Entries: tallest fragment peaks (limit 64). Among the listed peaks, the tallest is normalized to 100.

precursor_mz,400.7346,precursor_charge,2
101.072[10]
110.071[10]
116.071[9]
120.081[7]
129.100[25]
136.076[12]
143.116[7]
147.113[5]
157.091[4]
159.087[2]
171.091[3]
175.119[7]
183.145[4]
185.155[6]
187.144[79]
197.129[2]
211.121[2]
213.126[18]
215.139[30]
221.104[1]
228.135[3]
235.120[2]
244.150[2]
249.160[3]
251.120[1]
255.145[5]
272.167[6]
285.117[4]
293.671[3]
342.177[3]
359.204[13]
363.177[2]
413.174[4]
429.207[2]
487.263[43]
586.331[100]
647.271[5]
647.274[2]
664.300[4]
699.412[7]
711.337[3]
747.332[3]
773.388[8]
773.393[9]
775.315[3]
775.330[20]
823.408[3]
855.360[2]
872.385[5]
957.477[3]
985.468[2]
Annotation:
175.119	y_1 +R
359.204	y_3 +SP
487.263	y_4 +Q
586.331	y_5 +V
293.671	y_5++
699.412	y_6 +L
215.139	b_2 +TL
255.145	y_2-NH3
342.177	y_3-NH3
197.129	b_2-H2O
187.144	a_2
228.135	internal VQ
101.072	Imm-Q
Putative IDs:
#1 TLVQSPR | confident
Modified residues: none | Monoisotopic mass: 799.4552 Da | Precursor error: -0.7 ppm | Cleavages seen: 5 of 6 | Precursor neutral mass: 799.455 Da

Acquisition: Digest: trypsin.